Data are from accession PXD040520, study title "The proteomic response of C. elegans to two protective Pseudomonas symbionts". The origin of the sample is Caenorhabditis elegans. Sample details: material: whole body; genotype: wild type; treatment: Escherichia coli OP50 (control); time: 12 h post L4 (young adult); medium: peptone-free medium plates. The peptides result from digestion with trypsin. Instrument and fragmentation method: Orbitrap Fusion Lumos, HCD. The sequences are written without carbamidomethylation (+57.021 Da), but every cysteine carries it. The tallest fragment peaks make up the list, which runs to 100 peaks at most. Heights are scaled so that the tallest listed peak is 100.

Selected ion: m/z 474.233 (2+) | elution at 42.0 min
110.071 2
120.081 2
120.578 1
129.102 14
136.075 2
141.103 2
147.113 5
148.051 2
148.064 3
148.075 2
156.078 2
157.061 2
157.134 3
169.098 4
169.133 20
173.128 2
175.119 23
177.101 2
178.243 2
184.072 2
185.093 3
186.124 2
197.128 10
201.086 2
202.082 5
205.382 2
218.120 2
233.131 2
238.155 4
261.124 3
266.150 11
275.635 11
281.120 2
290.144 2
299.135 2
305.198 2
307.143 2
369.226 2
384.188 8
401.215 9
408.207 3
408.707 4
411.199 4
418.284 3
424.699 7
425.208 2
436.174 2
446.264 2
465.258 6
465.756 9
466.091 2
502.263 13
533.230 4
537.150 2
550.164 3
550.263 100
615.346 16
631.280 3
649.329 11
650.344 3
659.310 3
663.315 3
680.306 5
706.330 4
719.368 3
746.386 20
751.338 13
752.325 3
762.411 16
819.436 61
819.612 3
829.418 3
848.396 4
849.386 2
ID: VPAENFDR (fairly confident)
Elemental formula: C41H62N12O14
Calculated mass: 946.4508 Da
Share of listed intensity explained: 16%
Backbone bonds with an ion: 5 of 7
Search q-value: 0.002
Fragment matches:
120.081,immonium F
169.133,a(2)+
175.119,y(1)+
197.128,b(2)+
290.144,y(2)+
424.699,y(7)++
680.306,y(5)+
751.338,y(6)+
848.396,y(7)+
Another precursor seems to contribute: KGFLTPER, 2+, precursor 474.27. Ions: b(2)+ 186.124, y(3)+ 401.215, y(4)+ 502.263, y(5)+ 615.346, y(6)+ 762.411, y(7)+ 819.436